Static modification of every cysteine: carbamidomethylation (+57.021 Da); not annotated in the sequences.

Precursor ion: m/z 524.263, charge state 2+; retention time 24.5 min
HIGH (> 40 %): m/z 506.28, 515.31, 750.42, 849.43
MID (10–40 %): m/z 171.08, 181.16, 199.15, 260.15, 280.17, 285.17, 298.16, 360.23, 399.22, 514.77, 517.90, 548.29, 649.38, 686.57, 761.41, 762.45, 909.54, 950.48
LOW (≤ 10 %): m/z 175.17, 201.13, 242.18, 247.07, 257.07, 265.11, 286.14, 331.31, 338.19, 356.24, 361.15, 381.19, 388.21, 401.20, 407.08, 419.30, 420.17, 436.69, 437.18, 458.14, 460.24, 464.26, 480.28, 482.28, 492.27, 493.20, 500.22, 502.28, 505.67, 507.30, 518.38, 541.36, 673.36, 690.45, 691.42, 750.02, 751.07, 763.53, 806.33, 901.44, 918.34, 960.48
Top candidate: PTVTTCGGVR, 99%
Elemental formula: C42H74N14O15S
Share of listed intensity explained: 53%
Protein match: Uncharacterized protein (AB1Y20_022952, A0AB34JFN5)
Taxon: Prymnesium parvum
Annotation: 515.31: precursor-H2O 2+ | 750.42: y_7 | 849.43: y_8 | 649.38: y_6 | 950.48: y_9 | 280.17: b_3-H2O | 548.29: y_5 | 199.15: b_2 | 181.16: b_2-H2O | 399.22: b_4 | 298.16: b_3 | 171.08: a_2 | 388.21: y_4 | 381.19: b_4-H2O | 257.07: y_2-NH3 | 482.28: b_5-H2O | 175.17: y_1 | 500.22: b_5 | 331.31: y_3

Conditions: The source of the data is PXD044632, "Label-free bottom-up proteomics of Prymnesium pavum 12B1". Sample species: Prymnesium parvum. Sample details: strain: 12B1; material: lyophilized cell pellet; extract: tryptic peptides (urea/SDS lysate). The sample was digested using trypsin. Acquired on Orbitrap Fusion with CID. Fragment masses are of low resolution, good to about 0.5 m/z.